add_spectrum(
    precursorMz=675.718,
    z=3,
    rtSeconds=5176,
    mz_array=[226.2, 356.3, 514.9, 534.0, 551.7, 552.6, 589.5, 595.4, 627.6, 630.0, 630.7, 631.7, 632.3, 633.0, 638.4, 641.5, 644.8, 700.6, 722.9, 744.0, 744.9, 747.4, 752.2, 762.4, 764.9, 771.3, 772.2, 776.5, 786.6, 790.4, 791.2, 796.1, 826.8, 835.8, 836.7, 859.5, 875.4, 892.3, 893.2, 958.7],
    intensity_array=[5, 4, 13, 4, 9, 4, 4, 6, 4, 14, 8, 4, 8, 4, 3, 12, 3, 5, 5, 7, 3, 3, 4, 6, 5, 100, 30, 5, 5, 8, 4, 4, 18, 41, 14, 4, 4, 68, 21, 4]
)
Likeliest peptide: NQIEPGKGVLIPYRWVR
Estimated confidence: 0.90
Chemical formula: C94H149N27O23
Explained intensity: 55%
Bonds covered: 4 of 16
Protein: PRC-barrel domain-containing protein (FQA18_03275, A0A558GE15)
Location: 54-70
Organism: Haloferax volcanii
Residues the ladder does not order: N1-Q2, P5-K7, G8-R17
Labelled peaks: b2-NH3+ (226.2), b3+ (356.3), y8++ or y14-H2O+++ (551.7), y10++ (630.0), y13++ (771.3), y14-H2O++ or y14-NH3++ (826.8), y14++ (835.8), y6-NH3+ (859.5), y15++ (892.3)

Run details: Sampled organism(s): Haloferax volcanii. The sample: material: cytoplasmic extract, nickel affinity eluate; extract: His6-tag co-affinity isolation, tryptic digest. Digestion of the proteins employed trypsin. Spectra were acquired by CID fragmentation; the instrument was LTQ Orbitrap Velos. Expect fragment mass errors of up to 0.5 m/z.